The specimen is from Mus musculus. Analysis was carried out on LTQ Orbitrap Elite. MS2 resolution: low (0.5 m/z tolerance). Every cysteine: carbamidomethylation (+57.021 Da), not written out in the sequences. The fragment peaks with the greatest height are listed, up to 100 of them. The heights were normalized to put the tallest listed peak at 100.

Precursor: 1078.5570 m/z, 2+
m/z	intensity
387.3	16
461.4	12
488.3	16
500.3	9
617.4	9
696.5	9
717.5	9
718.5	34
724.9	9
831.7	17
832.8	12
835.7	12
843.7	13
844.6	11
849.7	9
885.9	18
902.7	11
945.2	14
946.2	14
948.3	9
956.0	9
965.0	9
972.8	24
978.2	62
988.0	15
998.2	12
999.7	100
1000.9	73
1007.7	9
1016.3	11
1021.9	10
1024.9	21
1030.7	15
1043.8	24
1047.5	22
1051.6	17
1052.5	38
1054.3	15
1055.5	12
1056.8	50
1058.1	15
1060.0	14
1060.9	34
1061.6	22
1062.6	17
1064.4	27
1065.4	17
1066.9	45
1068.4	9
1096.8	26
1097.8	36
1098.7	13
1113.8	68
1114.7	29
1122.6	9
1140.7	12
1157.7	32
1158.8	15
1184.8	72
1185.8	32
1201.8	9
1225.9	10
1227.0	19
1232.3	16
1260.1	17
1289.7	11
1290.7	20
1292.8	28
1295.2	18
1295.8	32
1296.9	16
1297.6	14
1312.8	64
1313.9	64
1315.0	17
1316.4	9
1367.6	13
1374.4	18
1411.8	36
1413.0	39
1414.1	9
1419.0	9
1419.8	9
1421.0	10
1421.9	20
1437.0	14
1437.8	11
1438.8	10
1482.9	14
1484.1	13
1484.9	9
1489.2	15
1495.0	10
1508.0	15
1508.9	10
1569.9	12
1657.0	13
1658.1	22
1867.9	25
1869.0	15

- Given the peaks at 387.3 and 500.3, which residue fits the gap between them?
  The step is 113.0; leucine or isoleucine (L/I) has residue mass 113.1 and matches it.

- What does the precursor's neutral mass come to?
  From (m/z − 1.00728) × 2 we get 2155.099 Da.

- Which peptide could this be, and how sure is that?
  [-17.0265]-CKDISSAVQANPALTELSLR
Match probability: 99%
Other contenders: none in contention

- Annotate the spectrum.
  y4 = 488.3; y5 = 617.4; y6 = 718.5; y7 = 831.7; y8 = 902.7; y9 = 999.7; y10 = 1113.8; y11 = 1184.8; y12 = 1312.8; y13 = 1411.8; y14 = 1482.9; y15 = 1569.9; y16 = 1657.0; b3 = 387.3; b4 = 500.3; b9 = 972.8; b11 = 1157.7; a7 = 717.5; y9 13C = 1000.9; y10 13C = 1114.7; b11 13C = 1158.8; y11 13C = 1185.8; y12 13C = 1313.9; y13 13C = 1413.0; y14 13C = 1484.1

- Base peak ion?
  The ion observed at m/z 999.7 is y9. It represents the last 9 residues (PALTELSLR), charge 1+.

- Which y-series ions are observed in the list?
  y4, y5, y6, y7, y8, y9, y10, y11, y12, y13, y14, y15 and y16.

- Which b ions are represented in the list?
  b3, b4, b9 and b11.

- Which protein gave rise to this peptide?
  Ribonuclease inhibitor (Rnh1, Q91VI7), residues 40 to 59.